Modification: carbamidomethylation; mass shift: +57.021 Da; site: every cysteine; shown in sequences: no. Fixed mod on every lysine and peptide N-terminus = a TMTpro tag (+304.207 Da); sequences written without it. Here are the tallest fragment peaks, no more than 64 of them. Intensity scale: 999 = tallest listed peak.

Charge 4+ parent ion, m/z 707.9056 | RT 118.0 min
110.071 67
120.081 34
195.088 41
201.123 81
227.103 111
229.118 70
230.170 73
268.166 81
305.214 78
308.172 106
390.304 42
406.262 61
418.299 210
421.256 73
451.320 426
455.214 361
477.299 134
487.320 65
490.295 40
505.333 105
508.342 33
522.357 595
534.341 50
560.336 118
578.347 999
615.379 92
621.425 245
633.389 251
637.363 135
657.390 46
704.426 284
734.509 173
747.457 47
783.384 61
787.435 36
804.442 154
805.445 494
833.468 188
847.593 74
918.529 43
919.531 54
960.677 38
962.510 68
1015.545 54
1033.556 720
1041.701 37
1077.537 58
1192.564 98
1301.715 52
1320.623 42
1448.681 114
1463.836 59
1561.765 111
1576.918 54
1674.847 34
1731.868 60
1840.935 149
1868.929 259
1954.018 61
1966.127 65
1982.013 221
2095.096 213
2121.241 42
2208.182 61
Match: ISQAEEDDQQLLGHLLLVAK
Probability: 99%
PTMs: only the fixed ones
Molecular formula: C113[13C]14H212N28[15N]4O39
Mass error: -0.3 ppm
Bonds covered: 19 of 19
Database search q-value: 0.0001
Source protein: Adenosine 5'-monophosphoramidase HINT2 (Hint2, Q9D0S9)
Organism: Mus musculus
Neutral mass: 2827.593 Da
Order not shown by the fragments: none
Interpreted peaks: 110.071 (immonium H), 195.088 (internal-GH), 305.214 (whole tag), 308.172 (internal-LGH), 390.304 (a1+), 418.299 (b1+), 421.256 (internal-LLGH), 451.320 (y1+), 487.320 (b2-H2O+), 505.333 (b2+), 522.357 (y2+), 615.379 (b3-H2O+), 621.425 (y3+), 633.389 (b3+), 704.426 (b4+), 734.509 (y4+), 804.442 (y19+++), 833.468 (b5+), 847.593 (y5+), 960.677 (y6+), 962.510 (b6+), 1077.537 (b7+), 1192.564 (b8+), 1320.623 (b9+), 1448.681 (b10+), 1561.765 (b11+), 1674.847 (b12+), 1731.868 (b13+), 1840.935 (a14+), 1868.929 (b14+), 1954.018 (a15+), 1982.013 (b15+), 2095.096 (b16+), 2208.182 (b17+)

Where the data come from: The sample is from Mus musculus. Digestion protease: trypsin. For these measurements the instrument was Orbitrap Fusion Lumos.